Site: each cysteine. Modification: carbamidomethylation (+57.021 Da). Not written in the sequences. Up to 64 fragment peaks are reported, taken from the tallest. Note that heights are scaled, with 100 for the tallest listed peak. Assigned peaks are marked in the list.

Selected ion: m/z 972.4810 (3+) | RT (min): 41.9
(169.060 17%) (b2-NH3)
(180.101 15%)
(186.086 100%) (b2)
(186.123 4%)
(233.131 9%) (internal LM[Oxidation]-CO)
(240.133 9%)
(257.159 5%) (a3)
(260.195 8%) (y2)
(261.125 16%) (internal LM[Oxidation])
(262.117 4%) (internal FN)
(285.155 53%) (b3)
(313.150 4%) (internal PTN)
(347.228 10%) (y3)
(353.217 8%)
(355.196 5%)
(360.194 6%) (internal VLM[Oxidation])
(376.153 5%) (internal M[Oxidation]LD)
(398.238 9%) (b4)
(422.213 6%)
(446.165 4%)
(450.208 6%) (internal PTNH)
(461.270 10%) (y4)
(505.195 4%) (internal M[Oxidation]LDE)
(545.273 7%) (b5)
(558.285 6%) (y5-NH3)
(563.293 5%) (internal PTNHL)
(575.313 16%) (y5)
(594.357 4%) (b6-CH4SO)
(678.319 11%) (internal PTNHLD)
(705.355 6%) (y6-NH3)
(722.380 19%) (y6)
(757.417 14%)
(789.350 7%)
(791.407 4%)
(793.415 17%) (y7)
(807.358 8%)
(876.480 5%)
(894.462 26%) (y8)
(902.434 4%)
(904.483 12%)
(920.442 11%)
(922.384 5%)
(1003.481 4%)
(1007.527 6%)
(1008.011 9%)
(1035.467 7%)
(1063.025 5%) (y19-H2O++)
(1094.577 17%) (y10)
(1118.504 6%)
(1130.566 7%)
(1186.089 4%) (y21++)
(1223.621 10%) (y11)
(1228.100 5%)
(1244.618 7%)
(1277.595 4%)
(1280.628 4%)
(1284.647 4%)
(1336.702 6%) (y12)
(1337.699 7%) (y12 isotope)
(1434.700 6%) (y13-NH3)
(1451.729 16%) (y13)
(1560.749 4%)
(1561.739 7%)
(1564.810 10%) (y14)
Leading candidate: ANVLM[Oxidation]LDEPTNHLDLESITAFNNSLK (prob. 99%)
Theoretical neutral mass: 2914.4382 Da
Precursor error: -5.9 ppm
Intensity explained: 71%
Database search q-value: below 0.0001
Observed mass: 2914.421 Da
Stretches of unproven order: A1-N2, L6-H12, S17-I18, L25-K26

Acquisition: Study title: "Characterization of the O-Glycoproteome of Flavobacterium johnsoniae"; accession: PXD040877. The specimen is from Flavobacterium johnsoniae UW101. Recorded for this sample: strain: UW101; material: soluble fraction; extract: SDS-PAGE gel bands, trypsin digest. Protein digestion was performed with trypsin. The mass spectrometer used for acquisition was Orbitrap Fusion Lumos.